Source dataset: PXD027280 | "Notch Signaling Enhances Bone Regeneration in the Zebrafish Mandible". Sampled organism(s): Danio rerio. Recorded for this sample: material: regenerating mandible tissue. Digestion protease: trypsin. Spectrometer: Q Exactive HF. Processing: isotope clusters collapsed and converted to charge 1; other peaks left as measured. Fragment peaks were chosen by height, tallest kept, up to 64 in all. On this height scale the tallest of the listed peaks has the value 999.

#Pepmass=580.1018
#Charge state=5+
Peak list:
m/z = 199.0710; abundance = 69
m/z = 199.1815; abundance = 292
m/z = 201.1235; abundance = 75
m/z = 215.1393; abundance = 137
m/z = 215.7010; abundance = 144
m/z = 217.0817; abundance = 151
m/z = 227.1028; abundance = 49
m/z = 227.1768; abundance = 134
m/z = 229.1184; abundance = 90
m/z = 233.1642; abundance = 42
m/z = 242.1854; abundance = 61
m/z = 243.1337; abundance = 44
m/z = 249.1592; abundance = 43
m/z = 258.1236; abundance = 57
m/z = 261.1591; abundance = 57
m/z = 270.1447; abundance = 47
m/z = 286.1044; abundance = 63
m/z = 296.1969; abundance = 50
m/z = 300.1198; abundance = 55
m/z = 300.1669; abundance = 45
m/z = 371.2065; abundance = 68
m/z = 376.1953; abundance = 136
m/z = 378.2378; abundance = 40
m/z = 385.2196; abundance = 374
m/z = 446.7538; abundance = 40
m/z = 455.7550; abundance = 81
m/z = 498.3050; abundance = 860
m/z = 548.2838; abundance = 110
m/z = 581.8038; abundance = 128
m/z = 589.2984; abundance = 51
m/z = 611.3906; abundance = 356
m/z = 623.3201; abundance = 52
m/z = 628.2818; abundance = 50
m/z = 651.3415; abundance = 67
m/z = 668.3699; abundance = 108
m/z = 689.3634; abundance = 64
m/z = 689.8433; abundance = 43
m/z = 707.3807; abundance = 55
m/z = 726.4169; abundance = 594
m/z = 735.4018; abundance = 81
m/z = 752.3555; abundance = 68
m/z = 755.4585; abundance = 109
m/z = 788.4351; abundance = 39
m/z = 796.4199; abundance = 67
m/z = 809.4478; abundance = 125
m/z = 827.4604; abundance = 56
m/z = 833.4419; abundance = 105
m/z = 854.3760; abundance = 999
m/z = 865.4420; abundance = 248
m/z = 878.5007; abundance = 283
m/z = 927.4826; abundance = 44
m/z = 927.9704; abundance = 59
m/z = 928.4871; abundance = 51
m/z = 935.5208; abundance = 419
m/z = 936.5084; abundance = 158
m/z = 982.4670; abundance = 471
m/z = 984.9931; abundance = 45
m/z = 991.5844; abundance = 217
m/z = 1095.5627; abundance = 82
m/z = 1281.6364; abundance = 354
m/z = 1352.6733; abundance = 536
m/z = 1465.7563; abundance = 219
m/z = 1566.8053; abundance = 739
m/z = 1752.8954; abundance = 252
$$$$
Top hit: RLDIIDTTDTSVTLAWLKPEHDGGSR (near certain)
Chemical formula: C125H202N36O43
Precursor error: -0.0 ppm
Source protein: Titin isoform X1 (ttn.1, A0AC58GHJ4)
Residues: 22893-22918
Organism: Danio rerio
Observed mass: 2895.473 Da
Peaks accounted for: 199.0710 = internal-DT-H2O, 199.1815 = internal-II-CO, 201.1235 = internal-VT, 215.1393 = internal-TL, 217.0817 = internal-DT, 227.1028 = internal-PE, 227.1768 = internal-II, 229.1184 = internal-LD, 242.1854 = internal-LK, 258.1236 = internal-AW, 371.2065 = internal-LAW, 376.1953 = y4, 385.2196 = b3, 455.7550 = b8-H2O 2+, 498.3050 = b4, 548.2838 = y10 2+, 611.3906 = b5, 628.2818 = y6, 726.4169 = b6, 809.4478 = b7-H2O, 827.4604 = b7, 833.4419 = y15 2+, 854.3760 = y8, 927.4826 = y17 2+, 982.4670 = y9, 984.9931 = y18 2+, 1095.5627 = y10, 1281.6364 = y11, 1352.6733 = y12, 1465.7563 = y13, 1566.8053 = y14, 1752.8954 = y16